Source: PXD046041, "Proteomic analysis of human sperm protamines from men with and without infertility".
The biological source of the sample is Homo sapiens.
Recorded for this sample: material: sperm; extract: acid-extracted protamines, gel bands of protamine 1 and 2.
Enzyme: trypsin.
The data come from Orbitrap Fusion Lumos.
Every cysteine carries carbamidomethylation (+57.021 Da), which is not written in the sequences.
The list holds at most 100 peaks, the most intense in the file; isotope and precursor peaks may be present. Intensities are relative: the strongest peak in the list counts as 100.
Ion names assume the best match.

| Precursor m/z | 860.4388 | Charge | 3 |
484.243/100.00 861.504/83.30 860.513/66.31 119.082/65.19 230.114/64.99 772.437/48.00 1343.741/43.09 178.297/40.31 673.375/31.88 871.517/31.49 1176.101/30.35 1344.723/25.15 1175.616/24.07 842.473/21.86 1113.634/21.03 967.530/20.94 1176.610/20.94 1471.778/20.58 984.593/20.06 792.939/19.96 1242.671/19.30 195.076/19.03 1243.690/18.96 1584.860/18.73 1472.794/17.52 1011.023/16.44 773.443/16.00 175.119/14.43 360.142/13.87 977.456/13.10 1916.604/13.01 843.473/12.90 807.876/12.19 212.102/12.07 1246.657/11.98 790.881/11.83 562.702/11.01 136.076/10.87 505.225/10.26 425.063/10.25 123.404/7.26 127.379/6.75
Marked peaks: 136.076 = imm(Y) | 175.119 = y1+ | 212.102 = b2-H2O+ | 230.114 = b2+ | 360.142 = int. TEE | 673.375 = y5+ | 772.437 = y6+ | 773.443 = y6+ isotope | 792.939 = y13++ | 842.473 = y14++ | 871.517 = y7+ | 967.530 = y16++ | 984.593 = y8+ | 1011.023 = y17++ | 1113.634 = y9+ | 1175.616 = y21++ | 1242.671 = y10+ | 1343.741 = y11+ | 1471.778 = y12+ | 1472.794 = y12+ isotope | 1584.860 = y13+
Sequence: TQGGSQSSYVLQTEELVVNKQQR (prob. 99%)
Mods: none
Calculated monoisotopic mass: 2578.2987 Da
Precursor mass error: -1.6 ppm
Share of listed intensity explained: 46%
Cleavages seen: 14 of 22
From protein: Semenogelin-2 (SEMG2, Q02383)
Protein positions: 186-208
Species: Homo sapiens
Observed mass: 2578.295 Da